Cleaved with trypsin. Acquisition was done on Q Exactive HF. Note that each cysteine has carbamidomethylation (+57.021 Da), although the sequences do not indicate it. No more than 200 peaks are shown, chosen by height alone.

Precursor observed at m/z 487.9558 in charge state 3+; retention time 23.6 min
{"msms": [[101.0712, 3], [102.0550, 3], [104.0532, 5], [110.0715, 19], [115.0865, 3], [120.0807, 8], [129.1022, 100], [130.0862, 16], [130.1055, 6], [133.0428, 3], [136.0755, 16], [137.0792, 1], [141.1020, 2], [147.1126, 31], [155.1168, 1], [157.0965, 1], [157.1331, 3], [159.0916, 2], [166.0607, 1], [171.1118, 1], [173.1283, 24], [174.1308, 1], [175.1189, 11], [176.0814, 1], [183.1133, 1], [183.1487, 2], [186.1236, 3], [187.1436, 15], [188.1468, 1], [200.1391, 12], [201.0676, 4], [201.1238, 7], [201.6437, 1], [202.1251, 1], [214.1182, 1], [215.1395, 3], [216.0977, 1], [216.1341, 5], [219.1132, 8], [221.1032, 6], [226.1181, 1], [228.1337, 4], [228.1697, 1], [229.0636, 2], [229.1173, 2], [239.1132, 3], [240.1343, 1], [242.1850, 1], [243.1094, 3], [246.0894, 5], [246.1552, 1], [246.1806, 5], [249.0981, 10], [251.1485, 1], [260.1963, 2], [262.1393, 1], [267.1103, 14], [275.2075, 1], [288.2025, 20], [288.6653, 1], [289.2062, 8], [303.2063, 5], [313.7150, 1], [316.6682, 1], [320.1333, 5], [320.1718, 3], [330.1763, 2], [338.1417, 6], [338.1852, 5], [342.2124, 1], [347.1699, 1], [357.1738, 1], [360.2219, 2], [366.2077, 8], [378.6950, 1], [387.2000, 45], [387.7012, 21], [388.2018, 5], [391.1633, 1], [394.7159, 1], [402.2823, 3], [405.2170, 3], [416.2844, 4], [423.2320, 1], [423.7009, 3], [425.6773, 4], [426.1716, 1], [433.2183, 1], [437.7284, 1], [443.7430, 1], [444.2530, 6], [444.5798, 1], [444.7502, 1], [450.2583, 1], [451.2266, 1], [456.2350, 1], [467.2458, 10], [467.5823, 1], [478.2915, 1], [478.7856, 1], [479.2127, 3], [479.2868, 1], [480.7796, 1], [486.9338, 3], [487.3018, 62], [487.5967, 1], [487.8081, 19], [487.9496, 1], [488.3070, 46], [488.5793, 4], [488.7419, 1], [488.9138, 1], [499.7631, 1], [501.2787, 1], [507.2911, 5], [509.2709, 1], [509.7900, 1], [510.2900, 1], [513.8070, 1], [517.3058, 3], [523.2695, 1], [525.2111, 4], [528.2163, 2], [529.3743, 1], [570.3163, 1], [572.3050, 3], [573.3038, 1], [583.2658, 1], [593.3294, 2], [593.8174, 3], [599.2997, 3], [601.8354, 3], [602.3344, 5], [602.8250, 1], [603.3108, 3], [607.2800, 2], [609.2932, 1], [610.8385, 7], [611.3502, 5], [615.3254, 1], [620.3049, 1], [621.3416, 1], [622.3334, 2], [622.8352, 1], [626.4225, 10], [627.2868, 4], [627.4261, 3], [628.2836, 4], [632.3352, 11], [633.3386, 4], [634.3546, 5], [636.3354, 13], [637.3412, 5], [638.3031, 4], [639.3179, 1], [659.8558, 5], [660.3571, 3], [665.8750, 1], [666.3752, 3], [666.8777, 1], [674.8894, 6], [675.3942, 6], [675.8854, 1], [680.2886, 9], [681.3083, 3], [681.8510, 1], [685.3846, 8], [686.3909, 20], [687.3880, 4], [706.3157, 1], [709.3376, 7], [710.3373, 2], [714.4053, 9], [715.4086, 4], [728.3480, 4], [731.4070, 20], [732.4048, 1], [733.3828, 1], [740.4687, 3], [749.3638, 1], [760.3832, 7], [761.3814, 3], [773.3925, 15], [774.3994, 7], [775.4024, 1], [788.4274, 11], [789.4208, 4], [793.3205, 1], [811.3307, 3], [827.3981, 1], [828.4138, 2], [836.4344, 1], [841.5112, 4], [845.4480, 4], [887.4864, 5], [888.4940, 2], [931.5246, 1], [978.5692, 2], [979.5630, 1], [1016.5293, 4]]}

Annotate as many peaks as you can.
y_1 +K (147.1126) | y_2 +V (246.1806) | y_4 +LG (416.2844) | y_5 +L (529.3743) | y_6 +P (626.4225) | y_6^2 (313.7150) | y_7 +N (740.4687) | y_8 +T (841.5112) | y_9 +H (978.5692) | y_11^2 +NQ (610.8385) | y_12^2 +K (674.8894) | y_12^3 (450.2583) | b_2 +IK (242.1850) | b_5 +NQH (621.3416) | b_7 +TN (836.4344) | b_8^2 +P (467.2458) | y_1-H2O (129.1022) | y_1-NH3 (130.0862) | y_2-H2O (228.1697) | y_9-H2O^2 (480.7796) | y_11-H2O^2 (601.8354) | y_12-H2O^2 (665.8750) | y_12-NH3^2 (666.3752) | Q immonium (101.0712) | H immonium (110.0715) | y_1-H2O+i (130.1055) | y_6+i (627.4261) | y_12-NH3^2+i (666.8777) | y_12^2+i (675.3942)

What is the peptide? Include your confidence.
IKNQHTNPLLGVK
Assignment confidence: 99%
Next best: none close